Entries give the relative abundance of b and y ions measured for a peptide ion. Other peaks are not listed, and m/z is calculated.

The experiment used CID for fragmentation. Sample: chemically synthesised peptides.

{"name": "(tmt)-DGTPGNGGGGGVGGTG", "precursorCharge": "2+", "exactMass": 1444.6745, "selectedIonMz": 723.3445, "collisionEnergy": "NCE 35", "mz_values": [234.108, 291.130, 345.197, 390.198, 402.219, 447.220, 503.266, 504.241, 561.263, 600.319, 618.284, 657.341, 675.306, 771.383, 789.349, 828.405, 846.370, 885.426, 942.448, 943.423, 999.469, 1044.470, 1056.491, 1101.492, 1155.559, 1212.581, 1269.602], "intensity_values": [2, 5, 8, 3, 6, 6, 100, 23, 8, 6, 7, 20, 29, 20, 3, 7, 2, 9, 7, 91, 10, 2, 10, 4, 42, 10, 3], "ann": ["y3+", "y4+", "b1+", "y5+", "b2+", "y6+", "b3+", "y7+", "y8+", "b4+", "y9+", "b5+", "y10+", "b6+", "y11+", "b7+", "y12+", "b8+", "b9+", "y13+", "b10+", "y14+", "b11+", "y15+", "b12+", "b13+", "b14+"]}

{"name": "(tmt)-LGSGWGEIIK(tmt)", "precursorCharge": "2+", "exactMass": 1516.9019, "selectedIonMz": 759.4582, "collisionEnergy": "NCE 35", "mz_values": [343.254, 376.276, 394.758, 400.276, 487.308, 489.360, 516.308, 544.329, 559.824, 588.335, 602.444, 730.409, 731.486, 787.430, 788.508, 916.473, 974.587, 1029.557, 1031.609, 1118.641, 1142.641, 1175.662], "intensity_values": [53, 100, 1, 19, 32, 72, 12, 40, 6, 13, 84, 46, 78, 31, 84, 93, 28, 72, 47, 24, 69, 88], "ann": ["b1+", "y1+", "y5++", "b2+", "b3+", "y2+", "y7++", "b4+", "y8++", "y9++", "y3+", "b5+", "y4+", "b6+", "y5+", "b7+", "y6+", "b8+", "y7+", "y8+", "b9+", "y9+"]}

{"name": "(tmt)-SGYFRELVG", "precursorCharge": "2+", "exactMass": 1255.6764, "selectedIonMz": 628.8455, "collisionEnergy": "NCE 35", "mz_values": [287.171, 317.202, 374.224, 420.732, 470.748, 485.253, 537.287, 541.795, 573.336, 591.329, 684.355, 720.404, 840.457, 883.467, 940.489, 969.499, 1082.583], "intensity_values": [5, 7, 4, 34, 2, 57, 26, 75, 5, 100, 21, 6, 1, 5, 18, 1, 10], "ann": ["y5++", "b1+", "b2+", "b5++", "y8++", "b6++", "b3+", "b7++", "y5+", "b8++", "b4+", "y6+", "b5+", "y7+", "y8+", "b6+", "b7+"]}

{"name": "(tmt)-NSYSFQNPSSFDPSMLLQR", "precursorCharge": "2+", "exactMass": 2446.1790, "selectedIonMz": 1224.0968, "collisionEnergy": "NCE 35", "mz_values": [431.245, 529.346, 594.308, 681.341, 810.396, 828.409, 844.471, 956.468, 959.498, 1052.494, 1070.510, 1106.566, 1167.563, 1193.598, 1254.595, 1280.630, 1341.627, 1377.683, 1488.696, 1491.726, 1603.723, 1619.785, 1766.853, 1853.885], "intensity_values": [2, 1, 4, 4, 2, 6, 100, 11, 3, 1, 24, 2, 2, 3, 2, 2, 2, 15, 1, 6, 52, 2, 2, 2], "ann": ["b2+", "y4+", "b3+", "b4+", "y14++", "b5+", "y7+", "b6+", "y8+", "y18++", "b7+", "y9+", "b8+", "y10+", "b9+", "y11+", "b10+", "y12+", "b11+", "y13+", "b12+", "y14+", "y15+", "y16+"]}

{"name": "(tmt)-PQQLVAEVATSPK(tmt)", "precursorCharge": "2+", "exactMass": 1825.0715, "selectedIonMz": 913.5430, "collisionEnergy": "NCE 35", "mz_values": [376.276, 455.282, 473.328, 560.361, 583.340, 661.408, 686.406, 696.424, 732.445, 750.435, 795.493, 831.514, 866.530, 960.556, 995.572, 1031.593, 1094.641, 1130.662, 1165.678, 1243.746, 1266.725, 1353.758, 1371.804, 1450.810, 1499.863], "intensity_values": [23, 13, 100, 29, 38, 29, 2, 51, 45, 3, 63, 41, 36, 21, 64, 45, 53, 32, 46, 13, 30, 11, 5, 3, 2], "ann": ["y1+", "b2+", "y2+", "y3+", "b3+", "y4+", "y11++", "b4+", "y5+", "y12++", "b5+", "y6+", "b6+", "y7+", "b7+", "y8+", "b8+", "y9+", "b9+", "y10+", "b10+", "b11+", "y11+", "b12+", "y12+"]}